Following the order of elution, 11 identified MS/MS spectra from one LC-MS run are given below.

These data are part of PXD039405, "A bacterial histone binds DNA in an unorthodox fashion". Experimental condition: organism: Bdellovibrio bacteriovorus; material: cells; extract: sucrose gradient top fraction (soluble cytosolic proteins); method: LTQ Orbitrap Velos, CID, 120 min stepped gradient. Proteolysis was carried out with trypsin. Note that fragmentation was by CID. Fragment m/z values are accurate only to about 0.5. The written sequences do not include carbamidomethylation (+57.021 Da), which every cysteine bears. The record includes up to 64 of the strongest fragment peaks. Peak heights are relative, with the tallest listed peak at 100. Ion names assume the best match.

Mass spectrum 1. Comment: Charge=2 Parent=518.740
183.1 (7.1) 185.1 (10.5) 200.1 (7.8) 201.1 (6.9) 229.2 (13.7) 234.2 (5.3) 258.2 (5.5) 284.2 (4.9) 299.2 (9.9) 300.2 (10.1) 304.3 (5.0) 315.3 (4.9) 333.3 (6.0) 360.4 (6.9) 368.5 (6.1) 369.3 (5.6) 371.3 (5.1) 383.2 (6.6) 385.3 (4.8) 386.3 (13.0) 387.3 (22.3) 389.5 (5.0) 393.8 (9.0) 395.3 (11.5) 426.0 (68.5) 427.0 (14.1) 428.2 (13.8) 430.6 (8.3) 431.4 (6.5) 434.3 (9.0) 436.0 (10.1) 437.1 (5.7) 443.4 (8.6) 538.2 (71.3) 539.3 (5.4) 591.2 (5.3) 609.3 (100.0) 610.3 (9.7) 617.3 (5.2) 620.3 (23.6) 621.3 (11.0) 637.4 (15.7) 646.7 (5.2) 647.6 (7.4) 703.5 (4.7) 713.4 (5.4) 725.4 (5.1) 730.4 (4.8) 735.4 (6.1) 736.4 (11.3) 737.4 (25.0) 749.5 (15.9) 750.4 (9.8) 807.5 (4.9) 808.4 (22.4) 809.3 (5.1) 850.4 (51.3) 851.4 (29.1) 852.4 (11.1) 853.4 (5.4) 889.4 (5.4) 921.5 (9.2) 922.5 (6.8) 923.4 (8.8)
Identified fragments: {"y2 +ER": 304.3, "y4 +SM[Oxidation]": 538.2, "y5 +A": 609.3, "y6 +Q": 737.4, "y7 +A": 808.4, "y8 +D": 923.4, "b2 +LD": 229.2, "b3 +A": 300.2, "y3-NH3": 434.3, "y5-H2O": 591.2, "y4 M+1": 539.3, "y5 M+1": 610.3, "y7 M+1": 809.3}
Peptide call: LDAQASM[Oxidation]ER 0.99
Taxon: Bdellovibrio bacteriovorus
Neutral mass: 1035.465 Da

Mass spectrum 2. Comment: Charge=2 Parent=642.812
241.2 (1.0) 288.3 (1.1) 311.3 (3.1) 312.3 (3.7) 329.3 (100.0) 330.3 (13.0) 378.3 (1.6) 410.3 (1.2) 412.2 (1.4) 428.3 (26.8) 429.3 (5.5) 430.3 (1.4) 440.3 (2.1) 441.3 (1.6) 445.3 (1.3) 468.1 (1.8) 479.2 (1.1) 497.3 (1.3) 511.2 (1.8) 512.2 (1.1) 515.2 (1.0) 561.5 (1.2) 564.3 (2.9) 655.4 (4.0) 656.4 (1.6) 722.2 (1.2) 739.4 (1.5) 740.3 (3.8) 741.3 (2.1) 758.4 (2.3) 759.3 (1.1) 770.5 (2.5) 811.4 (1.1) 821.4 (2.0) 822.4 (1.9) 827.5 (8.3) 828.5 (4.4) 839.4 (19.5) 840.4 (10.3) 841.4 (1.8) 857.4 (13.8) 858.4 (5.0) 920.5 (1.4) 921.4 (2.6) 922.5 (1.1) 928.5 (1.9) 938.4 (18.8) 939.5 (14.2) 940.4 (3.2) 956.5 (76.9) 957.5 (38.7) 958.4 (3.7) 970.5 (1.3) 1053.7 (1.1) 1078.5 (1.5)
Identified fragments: {"y3 +PGR": 329.3, "y4 +V": 428.3, "y6 +QV": 655.4, "y7 +D": 770.5, "y8 +G": 827.5, "b7": 758.4, "b8 +V": 857.4, "b4-H2O": 440.3, "b7-H2O": 740.3, "b8-H2O": 839.4, "b9-H2O": 938.4, "y9 or b9": 956.5, "y4 M+1": 429.3, "y6 M+1": 656.4, "b7 M+1": 759.3, "y8 M+1": 828.5, "b8 M+1": 858.4}
Peptide call: EAQEGDQVVPGR 0.99
Taxon: Bdellovibrio bacteriovorus
Neutral mass: 1283.609 Da

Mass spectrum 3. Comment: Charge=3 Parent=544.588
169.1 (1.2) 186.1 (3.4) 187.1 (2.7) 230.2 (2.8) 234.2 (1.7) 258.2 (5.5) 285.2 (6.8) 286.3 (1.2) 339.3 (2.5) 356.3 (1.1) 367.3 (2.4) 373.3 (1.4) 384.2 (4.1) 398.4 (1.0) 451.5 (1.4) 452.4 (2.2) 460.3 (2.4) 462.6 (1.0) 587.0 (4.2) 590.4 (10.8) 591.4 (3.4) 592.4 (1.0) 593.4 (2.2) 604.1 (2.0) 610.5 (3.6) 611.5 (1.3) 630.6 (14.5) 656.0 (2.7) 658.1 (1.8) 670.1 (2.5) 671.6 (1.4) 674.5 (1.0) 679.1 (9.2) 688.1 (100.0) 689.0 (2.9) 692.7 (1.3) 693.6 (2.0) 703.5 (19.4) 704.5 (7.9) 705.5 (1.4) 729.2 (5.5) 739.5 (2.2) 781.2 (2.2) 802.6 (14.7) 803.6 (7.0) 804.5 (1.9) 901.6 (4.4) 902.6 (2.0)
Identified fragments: {"y7": 739.5, "y11 2+": 587.0, "y12 2+ +S": 630.6, "y13 2+ +D": 688.1, "y14 2+ +W": 781.2, "b2 +AW": 258.2, "b4 +DS": 460.3, "a2": 230.2, "y13-H2O 2+ or y13-NH3 2+": 679.1}
Peptide call: AWDSTM[Oxidation]NAGDVALHK 0.99
Taxon: Bdellovibrio bacteriovorus
Neutral mass: 1630.742 Da

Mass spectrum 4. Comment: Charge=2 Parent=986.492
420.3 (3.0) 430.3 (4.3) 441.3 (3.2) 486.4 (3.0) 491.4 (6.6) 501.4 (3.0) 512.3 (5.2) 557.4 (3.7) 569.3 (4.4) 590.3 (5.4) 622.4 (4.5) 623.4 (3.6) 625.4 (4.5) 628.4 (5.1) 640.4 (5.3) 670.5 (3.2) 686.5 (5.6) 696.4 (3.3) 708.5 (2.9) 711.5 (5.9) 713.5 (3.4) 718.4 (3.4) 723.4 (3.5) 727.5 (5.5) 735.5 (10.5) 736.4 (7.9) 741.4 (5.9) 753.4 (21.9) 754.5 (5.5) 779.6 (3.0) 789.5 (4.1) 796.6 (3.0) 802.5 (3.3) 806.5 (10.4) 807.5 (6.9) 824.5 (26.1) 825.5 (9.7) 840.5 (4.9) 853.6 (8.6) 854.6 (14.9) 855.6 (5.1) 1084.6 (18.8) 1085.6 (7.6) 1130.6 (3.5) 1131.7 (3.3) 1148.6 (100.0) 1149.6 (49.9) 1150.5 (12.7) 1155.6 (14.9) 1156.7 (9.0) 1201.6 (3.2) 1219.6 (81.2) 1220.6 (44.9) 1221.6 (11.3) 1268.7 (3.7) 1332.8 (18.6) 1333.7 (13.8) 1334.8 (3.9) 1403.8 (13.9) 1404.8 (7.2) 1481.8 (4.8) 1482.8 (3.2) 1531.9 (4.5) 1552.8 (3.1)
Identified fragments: {"y4": 420.3, "y5 +A": 491.4, "y6 +V": 590.3, "y11": 1148.6, "y12 +A": 1219.6, "y13 +I": 1332.8, "y14 +A": 1403.8, "y15 +Q": 1531.9, "b5": 441.3, "b6 +Q": 569.3, "b7 +A": 640.4, "b8 +I": 753.4, "b9 +A": 824.5, "b15": 1481.8, "b16 +A": 1552.8, "y11-H2O": 1130.6, "y12-H2O": 1201.6, "b7-H2O": 622.4, "b8-H2O": 735.5, "b9-H2O": 806.5, "a9": 796.6, "b8 M+1": 754.5, "b9 M+1": 825.5, "y11 M+1": 1149.6, "y12 M+1": 1220.6, "y13 M+1": 1333.7, "y14 M+1": 1404.8, "b15 M+1": 1482.8}
Peptide call: GPASQQAIAPTNM[Oxidation]VVATGDK 0.90
Taxon: Bdellovibrio bacteriovorus
Neutral mass: 1970.969 Da

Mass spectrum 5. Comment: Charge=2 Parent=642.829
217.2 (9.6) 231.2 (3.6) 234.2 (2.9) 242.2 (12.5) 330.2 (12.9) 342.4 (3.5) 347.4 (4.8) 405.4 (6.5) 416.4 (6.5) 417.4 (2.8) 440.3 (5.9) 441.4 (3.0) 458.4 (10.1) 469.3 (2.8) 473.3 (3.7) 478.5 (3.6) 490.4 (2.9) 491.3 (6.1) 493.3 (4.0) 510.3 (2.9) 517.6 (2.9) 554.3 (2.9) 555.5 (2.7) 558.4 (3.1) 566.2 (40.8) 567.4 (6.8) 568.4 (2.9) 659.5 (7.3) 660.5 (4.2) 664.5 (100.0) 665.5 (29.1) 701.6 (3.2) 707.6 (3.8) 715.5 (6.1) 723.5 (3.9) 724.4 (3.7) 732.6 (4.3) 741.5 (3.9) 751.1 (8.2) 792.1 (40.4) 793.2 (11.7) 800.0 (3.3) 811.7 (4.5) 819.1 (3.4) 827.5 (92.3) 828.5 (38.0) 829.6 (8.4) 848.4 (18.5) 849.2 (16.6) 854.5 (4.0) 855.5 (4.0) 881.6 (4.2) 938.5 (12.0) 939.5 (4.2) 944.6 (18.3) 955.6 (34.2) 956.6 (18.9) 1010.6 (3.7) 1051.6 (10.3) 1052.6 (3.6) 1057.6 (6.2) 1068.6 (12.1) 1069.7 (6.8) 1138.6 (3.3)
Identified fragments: {"y2 +SK": 234.2, "y3 +L": 347.4, "y4 +Y": 510.3, "y6 +PG": 664.5, "y7 +Y": 827.5, "y8 +Q": 955.6, "y8 2+": 478.5, "y9 +I": 1068.6, "b2 +SE": 217.2, "b3 +I": 330.2, "b4 +Q": 458.4, "b8": 938.5, "b9 +L": 1051.6, "b10 +S": 1138.6, "y4-NH3": 493.3, "b4-H2O": 440.3, "y6 M+1": 665.5, "y7 M+1": 828.5, "b8 M+1": 939.5, "y8 M+1": 956.6, "b9 M+1": 1052.6, "y9 M+1": 1069.7}
Peptide call: SEIQYPGYLSK 0.99
Taxon: Bdellovibrio bacteriovorus
Neutral mass: 1283.643 Da

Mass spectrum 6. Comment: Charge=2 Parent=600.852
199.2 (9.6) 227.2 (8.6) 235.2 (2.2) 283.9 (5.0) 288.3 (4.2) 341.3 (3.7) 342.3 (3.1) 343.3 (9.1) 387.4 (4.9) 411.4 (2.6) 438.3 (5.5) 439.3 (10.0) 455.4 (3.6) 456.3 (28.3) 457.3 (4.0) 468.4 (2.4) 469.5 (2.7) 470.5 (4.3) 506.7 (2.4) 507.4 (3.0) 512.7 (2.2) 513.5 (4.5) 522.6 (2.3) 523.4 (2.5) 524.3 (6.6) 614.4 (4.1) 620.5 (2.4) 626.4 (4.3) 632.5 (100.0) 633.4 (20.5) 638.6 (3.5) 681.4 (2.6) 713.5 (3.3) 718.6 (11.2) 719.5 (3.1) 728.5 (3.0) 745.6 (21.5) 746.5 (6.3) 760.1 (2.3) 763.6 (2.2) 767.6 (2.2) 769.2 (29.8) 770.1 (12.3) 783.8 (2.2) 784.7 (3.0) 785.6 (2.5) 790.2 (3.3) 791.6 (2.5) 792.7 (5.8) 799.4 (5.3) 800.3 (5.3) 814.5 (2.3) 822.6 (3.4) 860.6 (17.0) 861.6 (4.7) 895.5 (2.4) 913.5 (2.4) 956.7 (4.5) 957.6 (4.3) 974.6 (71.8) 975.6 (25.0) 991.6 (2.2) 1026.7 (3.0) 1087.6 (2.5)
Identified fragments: {"y2 +LR": 288.3, "y3 +V": 387.4, "y6 +GST": 632.5, "y7 +L": 745.6, "y8 +D": 860.6, "y9 +N": 974.6, "y10 +I": 1087.6, "b2 +II": 227.2, "b3 +N": 341.3, "b4 +D": 456.3, "b6 +LG": 626.4, "b7 +S": 713.5, "b8 +T": 814.5, "b10 +VL": 1026.7, "y6-H2O": 614.4, "y7-NH3": 728.5, "y9-H2O": 956.7, "b4-H2O": 438.3, "b4-NH3": 439.3, "b9-H2O": 895.5, "a2": 199.2, "b4 M+1": 457.3, "y6 M+1": 633.4, "y7 M+1": 746.5, "y8 M+1": 861.6, "y9 M+1": 975.6}
Peptide call: IINDLGSTVLR 0.99
Taxon: Bdellovibrio bacteriovorus
Neutral mass: 1199.689 Da

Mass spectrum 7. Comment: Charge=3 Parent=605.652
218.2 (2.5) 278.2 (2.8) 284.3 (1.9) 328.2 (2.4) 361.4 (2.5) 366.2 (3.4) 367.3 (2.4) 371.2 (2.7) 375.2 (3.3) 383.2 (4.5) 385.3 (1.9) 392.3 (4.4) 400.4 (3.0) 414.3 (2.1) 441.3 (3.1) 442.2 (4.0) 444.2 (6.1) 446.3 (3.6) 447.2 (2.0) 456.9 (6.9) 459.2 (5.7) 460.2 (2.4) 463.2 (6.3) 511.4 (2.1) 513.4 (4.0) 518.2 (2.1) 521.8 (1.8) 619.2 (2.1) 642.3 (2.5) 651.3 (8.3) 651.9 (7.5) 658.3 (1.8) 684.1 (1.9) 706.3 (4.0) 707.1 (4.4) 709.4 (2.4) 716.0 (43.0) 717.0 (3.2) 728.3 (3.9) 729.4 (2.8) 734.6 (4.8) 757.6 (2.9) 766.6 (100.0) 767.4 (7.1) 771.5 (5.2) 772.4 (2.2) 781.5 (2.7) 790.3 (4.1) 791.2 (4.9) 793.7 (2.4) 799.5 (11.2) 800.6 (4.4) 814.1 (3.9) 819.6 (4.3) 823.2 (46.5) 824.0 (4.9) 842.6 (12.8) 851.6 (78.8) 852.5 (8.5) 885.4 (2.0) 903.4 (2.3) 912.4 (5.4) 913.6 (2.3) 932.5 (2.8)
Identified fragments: {"y2 +AK": 218.2, "y4 +PE": 444.2, "y6 +M[Oxidation]H": 728.3, "y8 +LA": 912.4, "y8 2+": 456.9, "y11 2+ +EFI": 651.3, "y12 2+ +E": 716.0, "y13 2+ +T": 766.6, "y14 2+ +L": 823.2, "y15 2+ +G": 851.6, "b3 +LGL": 284.3, "b4 +T": 385.3, "b8": 903.4, "y15-H2O 2+": 842.6, "y7 or b14 2+": 799.5, "y8 M+1": 913.6}
Peptide call: LGLTEEFILAM[Oxidation]HPEAK 0.99
Taxon: Bdellovibrio bacteriovorus
Neutral mass: 1813.934 Da

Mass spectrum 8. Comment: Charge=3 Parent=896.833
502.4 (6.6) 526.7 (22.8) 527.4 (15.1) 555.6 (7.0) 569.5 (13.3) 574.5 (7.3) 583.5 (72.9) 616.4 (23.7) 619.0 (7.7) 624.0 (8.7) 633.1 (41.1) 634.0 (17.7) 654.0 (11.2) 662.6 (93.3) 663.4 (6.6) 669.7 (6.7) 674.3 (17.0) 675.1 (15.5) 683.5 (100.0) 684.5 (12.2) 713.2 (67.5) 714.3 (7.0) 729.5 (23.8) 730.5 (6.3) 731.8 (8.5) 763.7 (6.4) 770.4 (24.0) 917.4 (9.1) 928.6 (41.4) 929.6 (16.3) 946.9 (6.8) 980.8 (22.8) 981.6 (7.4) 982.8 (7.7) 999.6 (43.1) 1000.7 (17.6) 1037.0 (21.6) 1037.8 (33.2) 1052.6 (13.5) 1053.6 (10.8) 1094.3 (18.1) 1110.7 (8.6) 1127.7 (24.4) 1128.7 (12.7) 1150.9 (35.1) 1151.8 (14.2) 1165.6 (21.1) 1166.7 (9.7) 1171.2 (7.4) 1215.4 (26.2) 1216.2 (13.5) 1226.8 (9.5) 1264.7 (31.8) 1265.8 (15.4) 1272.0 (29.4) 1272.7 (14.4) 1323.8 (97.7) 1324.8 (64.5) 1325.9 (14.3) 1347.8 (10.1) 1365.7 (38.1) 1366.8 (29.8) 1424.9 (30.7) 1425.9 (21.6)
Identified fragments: {"y4": 502.4, "y5 +N": 616.4, "y6 +I": 729.5, "y8 +AQ": 928.6, "y9 +A": 999.6, "y10 +Q": 1127.7, "y11 +V": 1226.8, "y12 +P": 1323.8, "y12 2+": 662.6, "y13 +T": 1424.9, "y13 2+": 713.2, "y22 2+": 1171.2, "b7": 770.4, "b10 +GPQ": 1052.6, "b10 2+": 526.7, "b11 +I": 1165.6, "b11 2+": 583.5, "b12 +V": 1264.7, "b12 2+": 633.1, "b13 +T": 1365.7, "b13 2+": 683.5, "b14 2+ +P": 731.8, "b19 2+": 980.8, "b20 2+ +I": 1037.0, "b21 2+ +N": 1094.3, "b22 2+ +L": 1150.9, "b23 2+ +E": 1215.4, "b24 2+ +L": 1272.0, "y10-NH3": 1110.7, "b12-H2O 2+": 624.0, "y6 M+1": 730.5, "y8 M+1": 929.6, "y9 M+1": 1000.7, "b10 M+1": 1053.6, "y10 M+1": 1128.7, "b11 M+1": 1166.7, "b12 M+1": 1265.8, "y12 M+1": 1324.8, "b13 M+1": 1366.8, "y13 M+1": 1425.9}
Peptide call: M[Oxidation]SITHLAGPQIVTPVQAAQINLELK 0.99
Taxon: Bdellovibrio bacteriovorus
Neutral mass: 2687.477 Da

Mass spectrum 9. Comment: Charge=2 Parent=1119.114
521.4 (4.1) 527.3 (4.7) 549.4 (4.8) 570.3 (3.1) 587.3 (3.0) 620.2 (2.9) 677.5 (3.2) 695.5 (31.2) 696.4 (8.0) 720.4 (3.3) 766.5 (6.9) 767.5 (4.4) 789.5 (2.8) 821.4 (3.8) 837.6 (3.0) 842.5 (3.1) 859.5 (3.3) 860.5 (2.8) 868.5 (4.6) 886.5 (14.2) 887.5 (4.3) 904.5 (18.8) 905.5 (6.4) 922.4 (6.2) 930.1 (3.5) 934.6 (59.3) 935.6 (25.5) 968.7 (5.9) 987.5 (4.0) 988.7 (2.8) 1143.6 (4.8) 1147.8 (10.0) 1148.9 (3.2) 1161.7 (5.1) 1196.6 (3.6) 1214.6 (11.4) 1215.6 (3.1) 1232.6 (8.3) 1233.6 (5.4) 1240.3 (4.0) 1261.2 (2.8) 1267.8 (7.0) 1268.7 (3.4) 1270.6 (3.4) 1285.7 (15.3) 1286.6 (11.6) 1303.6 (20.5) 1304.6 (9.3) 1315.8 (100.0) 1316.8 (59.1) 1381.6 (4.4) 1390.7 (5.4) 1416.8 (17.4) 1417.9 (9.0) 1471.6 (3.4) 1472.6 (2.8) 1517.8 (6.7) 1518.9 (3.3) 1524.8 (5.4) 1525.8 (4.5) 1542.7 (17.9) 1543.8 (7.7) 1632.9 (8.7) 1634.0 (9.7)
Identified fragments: {"y5": 527.3, "y7 +PA": 695.5, "y8 +A": 766.5, "y9 +A": 837.6, "y10 +P": 934.6, "y13 +AAA": 1147.8, "y15 +PA": 1315.8, "y16 +T": 1416.8, "y17 +T": 1517.8, "y18 +D": 1632.9, "b7": 720.4, "b8 +T": 821.4, "b9 +T": 922.4, "b12 +PAA": 1161.7, "b13 +A": 1232.6, "b14 +A": 1303.6, "b17 +PAA": 1542.7, "y7-H2O": 677.5, "b6-H2O": 587.3, "b9-H2O": 904.5, "b12-H2O": 1143.6, "b13-H2O": 1214.6, "b14-H2O": 1285.7, "b17-H2O": 1524.8, "y7 M+1": 696.4, "y8 M+1": 767.5, "y10 M+1": 935.6, "y13 M+1": 1148.9, "b13-H2O M+1": 1215.6, "b13 M+1": 1233.6, "b14-H2O M+1": 1286.6, "b14 M+1": 1304.6, "y15 M+1": 1316.8, "y16 M+1": 1417.9, "y17 M+1": 1518.9, "b17-H2O M+1": 1525.8, "b17 M+1": 1543.8, "y18 M+1": 1634.0}
Peptide call: SLFGTVDTTPAAAAPAAPAGPLIK 0.99
Taxon: Bdellovibrio bacteriovorus
Neutral mass: 2236.213 Da

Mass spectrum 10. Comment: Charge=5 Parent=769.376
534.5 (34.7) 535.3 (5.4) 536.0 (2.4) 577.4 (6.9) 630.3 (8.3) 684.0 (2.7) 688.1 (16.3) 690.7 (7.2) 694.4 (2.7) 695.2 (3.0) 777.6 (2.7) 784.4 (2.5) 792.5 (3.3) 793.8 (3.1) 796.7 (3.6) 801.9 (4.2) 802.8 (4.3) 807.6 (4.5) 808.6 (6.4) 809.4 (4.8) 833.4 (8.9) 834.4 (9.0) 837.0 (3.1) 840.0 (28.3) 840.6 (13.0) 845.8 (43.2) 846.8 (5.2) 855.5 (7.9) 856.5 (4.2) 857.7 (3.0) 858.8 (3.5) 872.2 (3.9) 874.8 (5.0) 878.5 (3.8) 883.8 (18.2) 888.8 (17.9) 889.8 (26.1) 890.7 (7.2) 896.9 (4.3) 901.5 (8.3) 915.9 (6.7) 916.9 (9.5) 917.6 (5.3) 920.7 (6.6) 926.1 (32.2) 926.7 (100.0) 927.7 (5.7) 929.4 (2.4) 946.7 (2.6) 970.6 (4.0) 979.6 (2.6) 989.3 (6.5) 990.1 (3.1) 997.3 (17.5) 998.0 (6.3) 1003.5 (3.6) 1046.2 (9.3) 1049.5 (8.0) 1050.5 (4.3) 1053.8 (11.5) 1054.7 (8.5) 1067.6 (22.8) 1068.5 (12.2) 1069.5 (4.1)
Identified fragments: {"y5": 577.4, "y7 +FM": 855.5, "y9 +PD": 1067.6, "y9 2+": 534.5, "b22 3+": 840.0, "b23 3+ +M": 883.8, "b24 3+ +Q": 926.1, "y7 M+1": 856.5, "y9 M+1": 1068.5}
Peptide call: IEDANFENRGELLLTHLHEGIDMQPDFMSETLK 0.90
Neutral mass: 3841.844 Da

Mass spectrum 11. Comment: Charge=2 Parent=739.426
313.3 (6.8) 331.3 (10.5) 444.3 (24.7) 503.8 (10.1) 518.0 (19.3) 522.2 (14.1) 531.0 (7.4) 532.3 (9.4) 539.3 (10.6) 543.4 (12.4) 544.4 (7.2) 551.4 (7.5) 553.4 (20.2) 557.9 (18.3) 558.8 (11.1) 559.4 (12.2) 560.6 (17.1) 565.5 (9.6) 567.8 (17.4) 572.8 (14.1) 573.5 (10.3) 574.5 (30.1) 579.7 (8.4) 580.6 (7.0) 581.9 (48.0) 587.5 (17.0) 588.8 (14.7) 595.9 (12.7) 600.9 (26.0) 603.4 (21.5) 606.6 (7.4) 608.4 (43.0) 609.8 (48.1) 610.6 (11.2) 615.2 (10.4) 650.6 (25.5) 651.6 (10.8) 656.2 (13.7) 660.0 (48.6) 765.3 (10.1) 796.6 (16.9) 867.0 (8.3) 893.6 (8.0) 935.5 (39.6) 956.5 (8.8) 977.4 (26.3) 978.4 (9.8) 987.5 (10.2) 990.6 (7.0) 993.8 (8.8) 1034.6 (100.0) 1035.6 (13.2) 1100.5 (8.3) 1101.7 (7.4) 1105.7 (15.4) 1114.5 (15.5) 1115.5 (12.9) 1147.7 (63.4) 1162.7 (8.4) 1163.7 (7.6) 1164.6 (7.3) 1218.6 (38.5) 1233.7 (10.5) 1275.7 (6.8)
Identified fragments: {"y4": 331.3, "y5 +L": 444.3, "y6 +V": 543.4, "y10": 956.5, "b5": 522.2, "b6 +Q": 650.6, "b7 +D": 765.3, "b9 +GL": 935.5, "b10 +V": 1034.6, "b11 +L": 1147.7, "b11 2+": 574.5, "b12 +A": 1218.6, "b12 2+": 609.8, "b13 +G": 1275.7, "y4-H2O": 313.3, "b6 M+1": 651.6, "b10 M+1": 1035.6}
Peptide call: THGLIQDGLVLAGAL 0.99
Taxon: Bdellovibrio bacteriovorus
Neutral mass: 1476.837 Da